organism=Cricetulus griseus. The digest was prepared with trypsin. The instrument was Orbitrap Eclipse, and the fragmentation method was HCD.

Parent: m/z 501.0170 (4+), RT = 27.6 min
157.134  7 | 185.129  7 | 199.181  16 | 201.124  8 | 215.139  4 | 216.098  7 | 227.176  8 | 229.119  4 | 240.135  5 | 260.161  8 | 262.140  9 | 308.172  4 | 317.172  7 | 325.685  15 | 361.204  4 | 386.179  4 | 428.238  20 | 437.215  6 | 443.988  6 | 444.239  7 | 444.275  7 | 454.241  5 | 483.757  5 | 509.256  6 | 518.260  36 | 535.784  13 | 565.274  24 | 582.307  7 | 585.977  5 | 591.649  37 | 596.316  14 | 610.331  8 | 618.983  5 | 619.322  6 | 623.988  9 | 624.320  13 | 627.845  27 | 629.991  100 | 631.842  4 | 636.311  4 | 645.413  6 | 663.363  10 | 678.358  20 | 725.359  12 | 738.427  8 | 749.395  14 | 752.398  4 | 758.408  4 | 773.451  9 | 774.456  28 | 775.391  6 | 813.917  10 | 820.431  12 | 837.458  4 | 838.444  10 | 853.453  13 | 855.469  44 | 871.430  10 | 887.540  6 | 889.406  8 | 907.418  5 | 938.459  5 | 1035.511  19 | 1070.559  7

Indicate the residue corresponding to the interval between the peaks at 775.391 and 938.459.
For a gap of 163.068, the match is tyrosine (Y), with residue mass 163.063.

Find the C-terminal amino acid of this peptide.
Lysine (K)

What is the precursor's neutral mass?
2000.039 Da; that is (m/z − 1.00728) times 4.

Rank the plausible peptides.
IDNRPLEKPYIRDEDK
Conf.: 0.98

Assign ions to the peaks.
201.124: a2+
229.119: b2+
262.140: y2+
386.179: internal-DNR
443.988: y14++++
444.239: y14++++ isotope
509.256: y8-H2O++
518.260: y8++
582.307: y9++
591.649: y14+++
596.316: b5+
618.983: b15+++
619.322: b15+++ isotope
629.991: y15+++
775.391: y6+
820.431: b7-H2O+
838.444: b7+
938.459: y7+
1035.511: y8+